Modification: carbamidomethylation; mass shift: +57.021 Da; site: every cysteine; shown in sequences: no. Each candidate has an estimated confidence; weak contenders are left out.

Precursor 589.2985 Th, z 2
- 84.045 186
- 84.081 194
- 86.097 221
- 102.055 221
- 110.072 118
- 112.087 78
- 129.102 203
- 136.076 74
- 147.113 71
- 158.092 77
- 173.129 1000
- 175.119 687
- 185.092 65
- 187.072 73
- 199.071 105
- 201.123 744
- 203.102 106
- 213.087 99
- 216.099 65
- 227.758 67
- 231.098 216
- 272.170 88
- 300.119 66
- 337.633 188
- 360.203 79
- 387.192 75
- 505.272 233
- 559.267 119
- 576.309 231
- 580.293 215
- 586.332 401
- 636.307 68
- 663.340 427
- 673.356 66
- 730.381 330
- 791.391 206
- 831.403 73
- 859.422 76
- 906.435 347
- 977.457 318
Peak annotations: y1 (175.119), y5 (505.272), y6 (576.309), y7 (663.340), y8 (791.391), y9 (906.435), y10 (977.457), b2 (201.123), b4 (387.192), y1-NH3 (158.092), a2 (173.129), precursor-H2O++ (580.293), int(TT-H2O) (185.092), int(AD) (187.072), int(TT) (203.102), int(QS) (216.099), Q-NH3 immonium (84.045), L/I immonium (86.097), R-NH3 immonium (112.087)
Rank 1: SLADQSAGATTR
Chance of being right: 90%
Mods: none; Chemical formula: C46H80N16O20; Mass error: +7.6 ppm; Backbone bonds with an ion: 7 of 11; Precursor neutral mass: 1176.582 Da; Stretches of unproven order: S1-L2, G8-T11

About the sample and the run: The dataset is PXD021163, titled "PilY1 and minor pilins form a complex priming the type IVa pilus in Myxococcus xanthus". The sample comes from Myxococcus xanthus DK 1622. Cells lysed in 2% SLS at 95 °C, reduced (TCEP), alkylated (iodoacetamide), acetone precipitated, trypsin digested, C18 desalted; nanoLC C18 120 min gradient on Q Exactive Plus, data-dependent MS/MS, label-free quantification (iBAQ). Conditions of this sample: strain: DK1622 derivative. The protease here was trypsin.